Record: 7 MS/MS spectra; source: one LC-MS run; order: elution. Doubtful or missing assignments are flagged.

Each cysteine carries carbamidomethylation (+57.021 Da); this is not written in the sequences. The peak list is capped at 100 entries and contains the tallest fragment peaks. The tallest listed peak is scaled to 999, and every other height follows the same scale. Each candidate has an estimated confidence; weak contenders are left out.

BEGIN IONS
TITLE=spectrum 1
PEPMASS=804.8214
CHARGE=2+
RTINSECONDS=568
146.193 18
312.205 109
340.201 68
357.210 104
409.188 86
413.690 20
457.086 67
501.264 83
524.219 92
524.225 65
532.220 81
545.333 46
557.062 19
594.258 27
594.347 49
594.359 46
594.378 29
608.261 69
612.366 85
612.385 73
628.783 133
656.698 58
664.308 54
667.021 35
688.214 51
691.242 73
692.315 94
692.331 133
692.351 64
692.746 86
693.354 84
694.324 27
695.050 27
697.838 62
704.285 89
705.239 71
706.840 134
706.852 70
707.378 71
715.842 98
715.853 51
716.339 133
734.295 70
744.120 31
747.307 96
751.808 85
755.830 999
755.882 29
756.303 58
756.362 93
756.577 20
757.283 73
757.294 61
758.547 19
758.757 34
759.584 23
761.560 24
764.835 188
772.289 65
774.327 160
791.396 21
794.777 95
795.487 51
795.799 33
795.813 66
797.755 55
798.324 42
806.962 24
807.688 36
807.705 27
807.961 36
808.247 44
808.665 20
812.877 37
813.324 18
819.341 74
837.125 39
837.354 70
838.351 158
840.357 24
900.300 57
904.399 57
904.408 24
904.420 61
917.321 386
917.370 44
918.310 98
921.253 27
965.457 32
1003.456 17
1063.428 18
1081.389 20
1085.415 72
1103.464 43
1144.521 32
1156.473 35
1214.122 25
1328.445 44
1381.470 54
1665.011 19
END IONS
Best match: DRHDT(ph)PDPS(ph)PRR
Conf.: good, 90%
Fragment ions: 755.830: precursor-H3PO4²⁺ | 917.321: b7 | 692.331: y5 | 747.307: y11²⁺ | 524.219: b4 | 409.188: b3 | 819.341: b7-H3PO4 | 1085.415: y8 | 705.239: b5 | 795.813: precursor-H2O²⁺ | 900.300: b7-NH3 | 688.214: b5-NH3 | 594.347: y5-H3PO4 | 904.408: y7

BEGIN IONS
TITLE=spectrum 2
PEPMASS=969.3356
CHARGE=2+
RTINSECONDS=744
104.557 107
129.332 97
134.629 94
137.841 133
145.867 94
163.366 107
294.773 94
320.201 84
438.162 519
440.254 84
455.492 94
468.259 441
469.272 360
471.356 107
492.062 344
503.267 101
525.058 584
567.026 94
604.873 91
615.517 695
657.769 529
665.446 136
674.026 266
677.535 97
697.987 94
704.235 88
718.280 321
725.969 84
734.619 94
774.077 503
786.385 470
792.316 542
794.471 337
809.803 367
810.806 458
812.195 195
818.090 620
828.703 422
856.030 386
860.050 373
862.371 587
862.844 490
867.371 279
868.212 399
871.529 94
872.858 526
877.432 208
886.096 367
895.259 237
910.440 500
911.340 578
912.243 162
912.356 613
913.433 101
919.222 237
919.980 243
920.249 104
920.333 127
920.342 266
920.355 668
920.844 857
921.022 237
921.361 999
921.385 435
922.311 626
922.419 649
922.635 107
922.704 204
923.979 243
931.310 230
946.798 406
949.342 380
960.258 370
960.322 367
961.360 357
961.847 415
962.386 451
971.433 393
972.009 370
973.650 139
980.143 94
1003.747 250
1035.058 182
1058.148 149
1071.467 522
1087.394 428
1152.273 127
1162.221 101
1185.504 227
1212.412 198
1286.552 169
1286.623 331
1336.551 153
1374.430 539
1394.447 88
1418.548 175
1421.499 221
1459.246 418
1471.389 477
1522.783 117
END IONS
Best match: S(ph)TS(ph)SETDCNDNVPSHK
Conf.: speculative, 35%
Alternatives: S(ph)TSS(ph)ETDCNDNVPSHK (speculative, 30%); S(ph)T(ph)SSETDCNDNVPSHK (speculative, 20%)
The fragments leave the site open.
Fragment ions (top candidate): 920.355: precursor-H3PO4²⁺ | 910.440: y8 | 468.259: y4 | 868.212: b7 | 1185.504: y10 | 1286.552: y11

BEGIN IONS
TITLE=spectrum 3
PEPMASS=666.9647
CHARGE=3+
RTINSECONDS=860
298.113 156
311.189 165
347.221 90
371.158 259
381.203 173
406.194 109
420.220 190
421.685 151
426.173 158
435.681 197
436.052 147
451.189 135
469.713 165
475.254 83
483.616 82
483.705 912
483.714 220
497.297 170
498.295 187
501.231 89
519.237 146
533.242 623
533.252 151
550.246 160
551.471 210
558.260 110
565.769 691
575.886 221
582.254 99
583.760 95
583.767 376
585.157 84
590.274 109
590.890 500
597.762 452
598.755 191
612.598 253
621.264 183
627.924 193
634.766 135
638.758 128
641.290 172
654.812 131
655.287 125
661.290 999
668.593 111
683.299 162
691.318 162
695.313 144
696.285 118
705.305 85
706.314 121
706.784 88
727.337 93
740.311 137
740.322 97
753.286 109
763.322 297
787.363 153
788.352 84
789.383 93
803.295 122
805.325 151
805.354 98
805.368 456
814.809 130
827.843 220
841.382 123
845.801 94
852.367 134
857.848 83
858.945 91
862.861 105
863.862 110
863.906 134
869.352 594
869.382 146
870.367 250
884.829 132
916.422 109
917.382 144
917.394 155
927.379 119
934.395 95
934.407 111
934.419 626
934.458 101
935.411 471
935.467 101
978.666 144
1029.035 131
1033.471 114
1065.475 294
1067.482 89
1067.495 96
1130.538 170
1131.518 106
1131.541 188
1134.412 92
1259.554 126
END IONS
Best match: RKPDY(ph)EPVENTDEAQK
Conf.: firm, 99%
Fragment ions: 661.290: precursor-NH3³⁺ | 483.705: b7²⁺ | 565.769: y10²⁺ | 533.242: b8²⁺ | 869.352: b6 | 805.368: y7 | 597.762: b9²⁺ | 1065.475: b8 | 1131.541: y10 M+1 | 1130.538: y10 | 691.318: y6 | 426.173: b6-H2O²⁺ | 787.363: y7-H2O | 917.382: y8-NH3 | 740.311: b5 | 1259.554: y11 | 1033.471: y9 | 934.407: y8 | 590.274: y5 | 862.861: b14²⁺ | 705.305: b11²⁺ | 585.157: internal PDY(ph)E | 788.352: y7-NH3 | 475.254: y4 | 857.848: y14²⁺

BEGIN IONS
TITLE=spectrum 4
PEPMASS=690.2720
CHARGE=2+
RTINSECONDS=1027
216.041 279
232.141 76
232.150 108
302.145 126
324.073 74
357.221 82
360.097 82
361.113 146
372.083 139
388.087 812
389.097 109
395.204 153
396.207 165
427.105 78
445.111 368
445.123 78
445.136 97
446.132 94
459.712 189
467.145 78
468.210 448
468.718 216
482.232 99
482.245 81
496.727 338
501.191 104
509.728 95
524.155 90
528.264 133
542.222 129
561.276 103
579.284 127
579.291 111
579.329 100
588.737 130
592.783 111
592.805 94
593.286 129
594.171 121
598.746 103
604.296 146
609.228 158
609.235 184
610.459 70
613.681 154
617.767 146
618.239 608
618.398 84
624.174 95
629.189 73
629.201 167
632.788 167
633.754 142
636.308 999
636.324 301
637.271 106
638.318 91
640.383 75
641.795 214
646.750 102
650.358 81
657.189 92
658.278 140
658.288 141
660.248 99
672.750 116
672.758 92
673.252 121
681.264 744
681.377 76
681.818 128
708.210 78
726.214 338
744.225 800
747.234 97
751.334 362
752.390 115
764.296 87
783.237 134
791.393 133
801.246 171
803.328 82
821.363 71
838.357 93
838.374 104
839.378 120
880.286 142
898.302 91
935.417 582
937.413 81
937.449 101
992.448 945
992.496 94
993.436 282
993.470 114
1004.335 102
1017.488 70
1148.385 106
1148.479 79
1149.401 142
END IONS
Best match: SGY(ph)GPSDGPSYGR
Conf.: firm, 99%
Fragment ions: 636.308: y6 | 992.448: y10 | 388.087: b3 | 744.225: b7 | 681.264: precursor-H2O²⁺ | 618.239: y11²⁺ | 935.417: y9 | 468.210: y9²⁺ | 445.111: b4 | 751.334: y7 | 496.727: y10²⁺ | 726.214: b7-H2O | 216.041: imm Y(ph) | 609.235: y11-H2O²⁺ | 801.246: b8 | 629.201: b6 | 395.204: y3 | 880.286: b9-H2O | 783.237: b8-H2O | 579.291: y5 | 1148.385: b11 | 838.374: y8 | 561.276: y5-H2O | 646.750: y12²⁺ | 482.232: y4 | 898.302: b9 | 524.155: b5-H2O | 360.097: a3 | 427.105: b4-H2O | 232.141: y2

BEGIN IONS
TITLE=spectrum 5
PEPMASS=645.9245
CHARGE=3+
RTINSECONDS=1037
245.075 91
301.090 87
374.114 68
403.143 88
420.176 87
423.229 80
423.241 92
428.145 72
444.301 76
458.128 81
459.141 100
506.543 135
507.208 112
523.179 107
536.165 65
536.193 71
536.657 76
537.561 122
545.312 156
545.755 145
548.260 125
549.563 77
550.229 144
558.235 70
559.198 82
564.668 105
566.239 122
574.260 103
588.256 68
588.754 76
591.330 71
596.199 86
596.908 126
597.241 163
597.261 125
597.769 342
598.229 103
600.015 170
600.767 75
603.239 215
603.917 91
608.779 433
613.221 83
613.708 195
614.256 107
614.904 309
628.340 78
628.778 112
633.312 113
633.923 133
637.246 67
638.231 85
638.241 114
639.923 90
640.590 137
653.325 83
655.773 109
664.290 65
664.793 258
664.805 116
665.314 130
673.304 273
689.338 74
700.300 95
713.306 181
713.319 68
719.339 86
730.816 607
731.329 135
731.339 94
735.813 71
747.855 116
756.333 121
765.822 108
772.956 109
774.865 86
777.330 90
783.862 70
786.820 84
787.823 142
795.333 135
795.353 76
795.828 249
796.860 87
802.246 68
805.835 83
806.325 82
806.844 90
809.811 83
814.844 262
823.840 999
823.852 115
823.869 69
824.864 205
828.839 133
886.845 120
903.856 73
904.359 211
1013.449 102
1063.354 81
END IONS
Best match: ECGEDEQY(ph)SAENLRR
Conf.: firm, 99%
Fragment ions: 823.840: y13²⁺ | 730.816: y11²⁺ | 608.779: y9²⁺ | 673.304: y10²⁺ | 814.844: y13-H2O²⁺ | 664.793: y10-NH3²⁺ | 795.828: y12²⁺ M+1 | 795.333: y12²⁺ | 639.923: precursor-H2O³⁺ | 786.820: y12-NH3²⁺ | 458.128: b4-H2O | 423.229: y7²⁺ | 549.563: y13³⁺ | 444.301: y3 | 903.856: y14²⁺ | 664.290: y10-H2O²⁺

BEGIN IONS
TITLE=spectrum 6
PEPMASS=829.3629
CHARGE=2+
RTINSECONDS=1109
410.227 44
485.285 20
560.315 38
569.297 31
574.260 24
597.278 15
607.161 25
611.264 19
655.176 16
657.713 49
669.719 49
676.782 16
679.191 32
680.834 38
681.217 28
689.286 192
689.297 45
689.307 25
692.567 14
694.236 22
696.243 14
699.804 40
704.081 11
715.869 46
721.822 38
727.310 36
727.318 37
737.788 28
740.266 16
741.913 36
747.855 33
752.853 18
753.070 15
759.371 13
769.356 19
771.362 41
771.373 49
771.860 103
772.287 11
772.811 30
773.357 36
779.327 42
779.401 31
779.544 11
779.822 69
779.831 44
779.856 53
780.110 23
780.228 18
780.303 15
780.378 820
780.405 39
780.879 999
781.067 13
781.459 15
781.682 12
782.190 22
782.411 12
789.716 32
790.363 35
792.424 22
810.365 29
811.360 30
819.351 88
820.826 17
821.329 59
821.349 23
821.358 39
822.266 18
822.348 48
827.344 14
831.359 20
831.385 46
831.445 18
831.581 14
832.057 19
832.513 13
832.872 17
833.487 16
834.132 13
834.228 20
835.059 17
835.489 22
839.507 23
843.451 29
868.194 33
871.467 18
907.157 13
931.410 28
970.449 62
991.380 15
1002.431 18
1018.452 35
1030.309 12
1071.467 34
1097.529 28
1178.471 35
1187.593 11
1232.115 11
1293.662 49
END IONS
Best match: SSGGREDLES(ph)SGLQR
Conf.: tentative, 60%
Alternatives: SSGGREDLESS(ph)GLQR (speculative, 30%)
The fragments leave the site open.
Fragment ions (top candidate): 780.879: precursor-H3PO4²⁺ M+1 | 780.378: precursor-H3PO4²⁺ | 689.286: b7 | 560.315: y5 | 727.310: y6 | 931.410: b9 | 574.260: b6 | 871.467: y8-H3PO4

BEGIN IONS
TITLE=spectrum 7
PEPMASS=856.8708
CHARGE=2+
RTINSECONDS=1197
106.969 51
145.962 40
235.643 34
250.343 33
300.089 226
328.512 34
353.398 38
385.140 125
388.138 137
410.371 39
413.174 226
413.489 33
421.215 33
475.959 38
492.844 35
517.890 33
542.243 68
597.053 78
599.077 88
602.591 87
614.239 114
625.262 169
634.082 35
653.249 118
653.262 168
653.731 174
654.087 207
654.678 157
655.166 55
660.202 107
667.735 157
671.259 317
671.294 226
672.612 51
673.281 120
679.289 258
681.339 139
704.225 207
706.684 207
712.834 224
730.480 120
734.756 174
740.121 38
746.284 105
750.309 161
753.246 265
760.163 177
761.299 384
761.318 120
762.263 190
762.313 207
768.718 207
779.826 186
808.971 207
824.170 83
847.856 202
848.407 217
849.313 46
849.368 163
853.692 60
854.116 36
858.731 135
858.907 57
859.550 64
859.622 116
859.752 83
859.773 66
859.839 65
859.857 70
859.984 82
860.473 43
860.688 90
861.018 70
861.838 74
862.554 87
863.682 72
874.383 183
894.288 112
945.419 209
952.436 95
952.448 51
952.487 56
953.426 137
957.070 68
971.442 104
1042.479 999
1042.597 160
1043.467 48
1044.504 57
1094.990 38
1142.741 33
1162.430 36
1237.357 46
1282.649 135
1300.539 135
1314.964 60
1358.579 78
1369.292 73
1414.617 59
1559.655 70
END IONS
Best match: GPSGGGEEPALSQY(ph)QR
Conf.: firm, 99%
Fragment ions: 1042.479: y8 | 761.299: y5 | 671.259: b8 | 679.289: y11²⁺ | 413.174: b6 | 945.419: y7 | 847.856: precursor-H2O²⁺ | 779.826: y14²⁺ | 874.383: y6 | 750.309: b9-H2O | 1300.539: y10 | 653.249: b8-H2O | 952.436: b11 | 1414.617: y12

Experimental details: In terms of species, the sample is from Homo sapiens. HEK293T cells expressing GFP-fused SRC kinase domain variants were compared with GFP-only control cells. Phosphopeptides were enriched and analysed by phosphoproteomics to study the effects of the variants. Digestion enzyme: trypsin.